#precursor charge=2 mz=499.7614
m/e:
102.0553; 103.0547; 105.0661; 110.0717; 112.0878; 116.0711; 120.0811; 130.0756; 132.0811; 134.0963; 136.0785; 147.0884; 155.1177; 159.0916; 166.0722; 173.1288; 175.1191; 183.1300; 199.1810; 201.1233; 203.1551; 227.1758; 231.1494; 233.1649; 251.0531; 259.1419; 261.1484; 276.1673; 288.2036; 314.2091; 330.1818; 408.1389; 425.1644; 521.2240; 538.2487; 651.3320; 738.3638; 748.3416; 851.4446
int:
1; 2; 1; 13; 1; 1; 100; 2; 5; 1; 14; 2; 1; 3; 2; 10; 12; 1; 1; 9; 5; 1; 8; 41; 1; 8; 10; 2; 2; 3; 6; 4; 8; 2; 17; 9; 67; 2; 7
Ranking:
* FLSILC[+45.9877]TR | near certain
Chemical formula: C44H75N11O11S2 | Calculated mass: 997.5089 Da | Precursor error: -0.6 ppm | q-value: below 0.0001 | Precursor neutral mass: 997.508 Da | Stretches of unproven order: none
Peak identities:
imm. R-NH3	112.09
imm. F	120.08
int LS-CO	173.13
y1	175.12
int IL-CO	199.18
int LS	201.12
int IL	227.18
a2	233.16
int C[+45.9877]T	251.05
y2-NH3	259.14
y2	276.17
int LSI	314.21
b3-H2O	330.18
y3-NH3	408.14
y3	425.16
y4-NH3	521.22
y4	538.25
y5	651.33
y6	738.36
y7	851.44

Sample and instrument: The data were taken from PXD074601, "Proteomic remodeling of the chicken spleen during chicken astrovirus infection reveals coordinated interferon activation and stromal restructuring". The sample originates from Gallus gallus. Sample details: strain: specific-pathogen-free White Leghorn; material: spleen; time: 4 days post-infection. Protease for the digest: trypsin. Which instrument? Q Exactive.